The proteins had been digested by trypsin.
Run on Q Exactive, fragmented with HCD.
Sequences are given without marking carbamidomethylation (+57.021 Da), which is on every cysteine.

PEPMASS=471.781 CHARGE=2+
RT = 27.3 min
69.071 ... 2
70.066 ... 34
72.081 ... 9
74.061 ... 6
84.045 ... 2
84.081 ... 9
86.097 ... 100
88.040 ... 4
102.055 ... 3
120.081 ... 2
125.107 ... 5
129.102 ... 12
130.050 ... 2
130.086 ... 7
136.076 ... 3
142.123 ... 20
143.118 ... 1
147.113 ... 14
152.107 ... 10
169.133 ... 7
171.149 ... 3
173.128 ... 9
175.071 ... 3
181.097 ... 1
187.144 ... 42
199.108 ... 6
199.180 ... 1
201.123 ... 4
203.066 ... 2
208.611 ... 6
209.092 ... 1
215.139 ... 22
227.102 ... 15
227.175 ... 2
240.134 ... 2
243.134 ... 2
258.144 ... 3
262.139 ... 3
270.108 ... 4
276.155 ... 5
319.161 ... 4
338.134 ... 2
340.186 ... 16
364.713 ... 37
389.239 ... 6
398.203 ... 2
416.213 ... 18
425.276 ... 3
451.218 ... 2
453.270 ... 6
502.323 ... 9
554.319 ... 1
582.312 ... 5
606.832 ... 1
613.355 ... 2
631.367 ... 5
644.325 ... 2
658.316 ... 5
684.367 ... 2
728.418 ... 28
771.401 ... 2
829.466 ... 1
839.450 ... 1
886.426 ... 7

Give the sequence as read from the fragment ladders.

Precursor neutral mass is 941.547 Da (m/z 471.781, charge state 2+).

y ladder from the C-terminus, baseline water + proton = 19.018:
y1 147.113: +128.095 = K
y2 276.155: +129.042 = E
y3 389.239: +113.084 = L/I
y4 502.323: +113.084 = L/I
y5 631.367: +129.044 = E
y6 728.418: +97.051 = P
y7 829.466: +101.048 = T
Gap between the last y ion and the whole peptide (MH+): 113.09 = L/I

Here is the b series, read from the N-terminus and starting from a proton (1.007):
b2 215.139: +214.132 = a gap that may be L/I + T (this step gives no order)
b(n) 554.319: +339.180 = residues not identified by this step
Gap between the last b ion and the whole peptide (MH+, less water): 370.23 = residues not identified by this step

The peptide in the match is LTPELLEK, at 941.543 Da by calculation. These steps cannot tell L from I.

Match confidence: almost certain
Identified fragments: 86.10 imm L/I, 187.14 a2, 364.71 y6(2+), 70.07 imm P, 728.42 y6, 215.14 b2, 340.19 internal PEL, 227.10 internal PE, 147.11 y1, 129.10 y1-H2O, 502.32 y4, 84.08 imm K-NH3, 130.09 y1-NH3, 199.11 internal TP, 453.27 internal PELL, 74.06 imm T, 389.24 y3, 631.37 y5, 276.16 y2, 582.31 internal PELLE, 258.14 y2-H2O, 102.06 imm E, 227.18 internal LL, 243.13 internal EL, 84.05 imm E-H2O, 613.36 y5-H2O, 554.32 b5, 829.47 y7, 199.18 internal LL-CO, 181.10 internal TP-H2O, 209.09 internal PE-H2O